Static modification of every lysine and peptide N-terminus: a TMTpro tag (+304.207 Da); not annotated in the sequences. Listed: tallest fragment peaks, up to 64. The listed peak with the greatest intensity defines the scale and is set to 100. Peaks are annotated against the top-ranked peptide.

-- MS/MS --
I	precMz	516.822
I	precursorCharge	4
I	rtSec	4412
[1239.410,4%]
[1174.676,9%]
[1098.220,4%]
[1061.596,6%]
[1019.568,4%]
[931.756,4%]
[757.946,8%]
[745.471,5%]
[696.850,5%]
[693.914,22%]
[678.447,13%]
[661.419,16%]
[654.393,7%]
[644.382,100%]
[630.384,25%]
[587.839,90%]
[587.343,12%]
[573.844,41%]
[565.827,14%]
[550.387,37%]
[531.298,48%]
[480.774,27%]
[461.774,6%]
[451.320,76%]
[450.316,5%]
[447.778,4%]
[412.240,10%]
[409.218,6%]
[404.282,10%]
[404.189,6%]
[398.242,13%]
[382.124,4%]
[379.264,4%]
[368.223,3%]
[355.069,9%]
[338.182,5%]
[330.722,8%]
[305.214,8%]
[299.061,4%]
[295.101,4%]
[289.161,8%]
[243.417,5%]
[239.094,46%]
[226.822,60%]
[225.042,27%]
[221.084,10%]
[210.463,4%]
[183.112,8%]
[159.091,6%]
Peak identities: 451.320 y1 +K, 550.387 y2 +V, 678.447 y3 +Q, 404.282 b1 +V, 480.774 b6++, 1061.596 b7 +T, 531.298 b7++, 1174.676 b8 +L, 587.839 b8++, 644.382 b9++ +L, 693.914 b10++ +V, 757.946 b11++ +Q, 661.419 y3-NH3, 630.384 y9-NH3++, 305.214 whole tag
Sequences that fit: {"VLRDGDTLLVQVK": "99%"}
Chemical formula: C80[13C]14H164N20[15N]4O26
Calculated monoisotopic mass: 2063.2600 Da
Share of listed intensity explained: 58%
Backbone bonds with an ion: 8 of 12
Stretches of unproven order: L2-D6

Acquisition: For digestion, trypsin was used. The peptides were measured on Orbitrap Fusion Lumos.